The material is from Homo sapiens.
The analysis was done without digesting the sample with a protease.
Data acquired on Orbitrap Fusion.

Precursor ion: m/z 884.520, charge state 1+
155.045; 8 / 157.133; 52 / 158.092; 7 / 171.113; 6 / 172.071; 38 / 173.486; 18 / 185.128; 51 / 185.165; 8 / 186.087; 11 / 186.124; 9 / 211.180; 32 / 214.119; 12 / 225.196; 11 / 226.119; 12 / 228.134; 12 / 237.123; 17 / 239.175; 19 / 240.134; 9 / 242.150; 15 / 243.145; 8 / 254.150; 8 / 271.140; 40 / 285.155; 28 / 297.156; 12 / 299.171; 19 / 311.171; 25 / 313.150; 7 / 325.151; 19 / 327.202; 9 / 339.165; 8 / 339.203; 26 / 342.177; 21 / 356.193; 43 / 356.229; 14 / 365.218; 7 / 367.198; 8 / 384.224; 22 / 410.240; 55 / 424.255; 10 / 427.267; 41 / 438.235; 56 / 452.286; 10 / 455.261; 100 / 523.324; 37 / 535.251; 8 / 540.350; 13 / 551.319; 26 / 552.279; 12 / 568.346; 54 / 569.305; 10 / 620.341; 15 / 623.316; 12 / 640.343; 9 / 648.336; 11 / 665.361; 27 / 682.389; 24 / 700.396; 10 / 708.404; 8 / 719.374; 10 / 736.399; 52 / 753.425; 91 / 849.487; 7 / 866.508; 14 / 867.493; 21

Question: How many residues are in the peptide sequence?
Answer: It contains 9 residues.

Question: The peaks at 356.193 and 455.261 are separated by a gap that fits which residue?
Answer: The gap equals 99.068 and corresponds to valine (V), which has a residue mass of 99.068.

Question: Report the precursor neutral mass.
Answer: 883.513 Da. Working: subtract the proton mass 1.00728 from the m/z, then multiply by 1.

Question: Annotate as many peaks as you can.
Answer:
700.396 → y7
185.128 → b2
242.150 → b3
356.193 → b4
455.261 → b5
568.346 → b6
682.389 → b7
753.425 → b8
299.171 → y3-H2O
339.165 → b4-NH3
438.235 → b5-NH3
551.319 → b6-NH3
665.361 → b7-NH3
736.399 → b8-NH3
157.133 → a2
427.267 → a5
540.350 → a6
866.508 → prec-H2O
867.493 → prec-NH3
158.092 → internal-NA-CO
171.113 → internal-LG
172.071 → internal-GN
186.087 → internal-NA
186.124 → internal-NV-CO
214.119 → internal-NV
228.134 → internal-IN
271.140 → internal-GNV
285.155 → internal-LGN
327.202 → internal-NVI
384.224 → internal-LGNV

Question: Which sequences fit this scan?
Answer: ALGNVINAL [0.99]

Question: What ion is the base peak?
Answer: The ion at m/z 455.261 is b5, corresponding to the first 5 residues (ALGNV), charge 1+.

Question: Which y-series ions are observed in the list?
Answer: y7.

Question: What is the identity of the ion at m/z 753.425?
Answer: The annotation at m/z 753.425 is b8, which stands for the first 8 residues (ALGNVINA), charge 1+.

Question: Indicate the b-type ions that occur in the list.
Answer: b2, b3, b4, b5, b6, b7 and b8.